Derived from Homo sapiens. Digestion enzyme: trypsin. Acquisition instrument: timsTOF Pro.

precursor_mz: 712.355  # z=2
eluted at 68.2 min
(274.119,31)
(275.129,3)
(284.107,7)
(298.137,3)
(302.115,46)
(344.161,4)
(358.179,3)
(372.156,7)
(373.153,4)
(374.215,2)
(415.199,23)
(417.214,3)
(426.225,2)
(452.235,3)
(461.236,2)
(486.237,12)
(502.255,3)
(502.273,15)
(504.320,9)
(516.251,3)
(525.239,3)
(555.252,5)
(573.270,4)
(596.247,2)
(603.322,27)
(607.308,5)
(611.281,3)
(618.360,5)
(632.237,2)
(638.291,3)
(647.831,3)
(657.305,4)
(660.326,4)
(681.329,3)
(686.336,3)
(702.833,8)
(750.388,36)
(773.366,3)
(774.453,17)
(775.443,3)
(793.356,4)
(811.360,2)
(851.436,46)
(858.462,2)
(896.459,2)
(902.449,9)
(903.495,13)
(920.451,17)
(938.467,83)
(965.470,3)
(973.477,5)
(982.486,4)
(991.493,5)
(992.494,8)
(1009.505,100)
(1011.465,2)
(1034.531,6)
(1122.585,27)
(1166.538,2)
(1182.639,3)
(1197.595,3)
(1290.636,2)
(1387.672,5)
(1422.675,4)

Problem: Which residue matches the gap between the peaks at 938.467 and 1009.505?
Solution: Delta = 71.038; match: alanine (A) (residue mass 71.037).

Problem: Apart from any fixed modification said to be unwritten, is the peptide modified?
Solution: No modification to report.

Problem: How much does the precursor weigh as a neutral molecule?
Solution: Multiplying (m/z − 1.00728) by 2 gives a neutral mass of 1422.695 Da.

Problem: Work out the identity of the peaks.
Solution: 374.215 -> y3; 502.273 -> y4; 603.322 -> y5; 750.388 -> y6; 851.436 -> y7; 426.225 -> y7²⁺; 938.467 -> y8; 1009.505 -> y9; 1122.585 -> y10; 302.115 -> b2; 415.199 -> b3; 486.237 -> b4; 573.270 -> b5; 417.214 -> y7-H2O²⁺; 920.451 -> y8-H2O; 991.493 -> y9-H2O; 992.494 -> y9-NH3; 1290.636 -> y11-H2O; 284.107 -> b2-H2O; 555.252 -> b5-H2O; 274.119 -> a2

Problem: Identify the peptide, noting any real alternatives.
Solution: DWLASTFTQQAR
Conf.: 99%

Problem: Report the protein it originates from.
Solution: Dual specificity calcium/calmodulin-dependent 3',5'-cyclic nucleotide phosphodiesterase 1B (PDE1B, Q01064), residues 99 to 110.

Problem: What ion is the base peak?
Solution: m/z 1009.505 represents y9, namely the last 9 residues (ASTFTQQAR), charge 1+.